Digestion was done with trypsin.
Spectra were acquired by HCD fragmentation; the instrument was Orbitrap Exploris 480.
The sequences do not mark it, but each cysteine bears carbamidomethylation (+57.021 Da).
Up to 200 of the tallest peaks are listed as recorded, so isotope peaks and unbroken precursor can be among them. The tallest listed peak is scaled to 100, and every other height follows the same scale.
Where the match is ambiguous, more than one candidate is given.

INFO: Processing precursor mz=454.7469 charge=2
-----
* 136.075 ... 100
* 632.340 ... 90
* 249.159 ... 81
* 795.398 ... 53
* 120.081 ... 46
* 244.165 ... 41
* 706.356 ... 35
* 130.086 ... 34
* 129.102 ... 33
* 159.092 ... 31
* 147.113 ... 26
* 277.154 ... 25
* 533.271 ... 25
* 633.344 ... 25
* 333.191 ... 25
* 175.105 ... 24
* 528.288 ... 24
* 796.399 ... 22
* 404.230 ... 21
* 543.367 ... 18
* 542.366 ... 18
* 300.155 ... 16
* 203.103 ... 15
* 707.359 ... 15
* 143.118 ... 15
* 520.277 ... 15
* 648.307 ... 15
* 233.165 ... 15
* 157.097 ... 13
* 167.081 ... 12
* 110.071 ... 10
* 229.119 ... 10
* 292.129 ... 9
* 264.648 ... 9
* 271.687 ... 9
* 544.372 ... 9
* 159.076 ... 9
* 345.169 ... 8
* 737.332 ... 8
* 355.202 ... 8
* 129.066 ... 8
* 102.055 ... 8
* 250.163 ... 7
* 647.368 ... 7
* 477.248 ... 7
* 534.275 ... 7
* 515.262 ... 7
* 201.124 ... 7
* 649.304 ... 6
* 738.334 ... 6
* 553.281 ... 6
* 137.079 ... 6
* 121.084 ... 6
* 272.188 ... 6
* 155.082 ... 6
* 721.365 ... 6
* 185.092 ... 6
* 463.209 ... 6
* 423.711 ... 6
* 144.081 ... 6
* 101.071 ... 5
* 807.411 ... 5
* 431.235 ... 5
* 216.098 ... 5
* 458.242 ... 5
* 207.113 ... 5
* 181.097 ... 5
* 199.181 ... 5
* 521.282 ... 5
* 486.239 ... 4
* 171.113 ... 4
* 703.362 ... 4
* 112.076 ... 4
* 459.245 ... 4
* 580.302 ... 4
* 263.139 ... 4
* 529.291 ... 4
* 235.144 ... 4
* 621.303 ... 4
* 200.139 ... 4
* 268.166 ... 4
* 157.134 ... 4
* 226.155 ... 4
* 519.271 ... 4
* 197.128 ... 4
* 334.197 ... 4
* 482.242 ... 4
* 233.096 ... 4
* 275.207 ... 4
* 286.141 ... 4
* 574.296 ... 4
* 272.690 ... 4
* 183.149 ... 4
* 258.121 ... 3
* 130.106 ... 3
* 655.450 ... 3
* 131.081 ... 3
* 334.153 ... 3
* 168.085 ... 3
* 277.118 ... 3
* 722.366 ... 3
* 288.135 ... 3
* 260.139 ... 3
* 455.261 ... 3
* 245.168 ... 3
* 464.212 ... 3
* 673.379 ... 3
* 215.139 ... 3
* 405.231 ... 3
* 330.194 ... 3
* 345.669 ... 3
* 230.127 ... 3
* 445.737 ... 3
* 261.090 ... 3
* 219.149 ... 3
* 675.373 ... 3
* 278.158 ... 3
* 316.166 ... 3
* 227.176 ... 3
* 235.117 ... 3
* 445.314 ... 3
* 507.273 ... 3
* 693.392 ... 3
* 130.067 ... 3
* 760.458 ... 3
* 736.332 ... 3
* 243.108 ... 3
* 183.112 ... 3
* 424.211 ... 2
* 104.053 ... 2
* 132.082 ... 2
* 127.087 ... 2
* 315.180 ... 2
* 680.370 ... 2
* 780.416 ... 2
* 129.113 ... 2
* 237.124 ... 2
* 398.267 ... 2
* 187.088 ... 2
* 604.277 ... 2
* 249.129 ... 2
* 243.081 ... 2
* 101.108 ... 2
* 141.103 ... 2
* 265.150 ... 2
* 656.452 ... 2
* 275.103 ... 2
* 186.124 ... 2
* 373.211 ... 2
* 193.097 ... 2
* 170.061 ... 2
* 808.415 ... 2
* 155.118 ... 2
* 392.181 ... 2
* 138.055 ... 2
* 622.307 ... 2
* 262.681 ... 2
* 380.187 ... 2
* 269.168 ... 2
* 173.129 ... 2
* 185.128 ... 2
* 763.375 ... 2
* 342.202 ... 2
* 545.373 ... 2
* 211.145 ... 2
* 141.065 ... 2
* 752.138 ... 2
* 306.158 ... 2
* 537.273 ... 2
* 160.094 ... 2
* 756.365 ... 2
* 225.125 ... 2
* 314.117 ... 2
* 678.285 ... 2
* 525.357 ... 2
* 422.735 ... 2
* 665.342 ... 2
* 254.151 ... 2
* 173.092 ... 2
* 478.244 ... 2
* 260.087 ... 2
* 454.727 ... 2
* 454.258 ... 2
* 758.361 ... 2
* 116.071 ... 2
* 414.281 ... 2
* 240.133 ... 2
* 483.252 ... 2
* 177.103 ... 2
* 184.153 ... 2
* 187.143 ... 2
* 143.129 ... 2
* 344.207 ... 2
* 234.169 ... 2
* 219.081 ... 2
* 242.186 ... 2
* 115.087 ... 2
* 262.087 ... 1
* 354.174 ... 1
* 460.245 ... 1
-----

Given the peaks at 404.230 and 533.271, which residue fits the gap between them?
The residue mass of glutamate (E) is 129.043, which matches the gap of 129.041.

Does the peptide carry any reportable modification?
No reportable modification.

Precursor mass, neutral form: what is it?
907.479 Da, obtained as 2 × (m/z − 1.00728).

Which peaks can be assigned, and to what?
[(147.113, "y1"), (333.191, "y2"), (404.230, "y3"), (533.271, "y4"), (632.340, "y5"), (795.398, "y6"), (277.154, "b2"), (129.102, "y1-H2O"), (130.086, "y1-NH3"), (315.180, "y2-H2O"), (316.166, "y2-NH3"), (515.262, "y4-H2O"), (249.159, "a2"), (445.737, "precursor-H2O^2+"), (201.124, "internal-VE-CO"), (229.119, "internal-VE"), (230.127, "internal-AW-CO"), (235.144, "internal-YV-CO"), (258.121, "internal-AW"), (263.139, "internal-YV"), (300.155, "internal-VEA"), (392.181, "internal-YVE"), (101.108, "immonium K"), (102.055, "immonium E"), (136.075, "immonium Y"), (159.092, "immonium W"), (137.079, "immonium Y isotope"), (160.094, "immonium W isotope"), (250.163, "a2 isotope"), (278.158, "b2 isotope"), (334.197, "y2 isotope"), (405.231, "y3 isotope"), (534.275, "y4 isotope"), (633.344, "y5 isotope"), (796.399, "y6 isotope")]

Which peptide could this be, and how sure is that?
LYVEAWK, probability 99%

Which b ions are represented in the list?
b2.

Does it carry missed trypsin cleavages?
None present.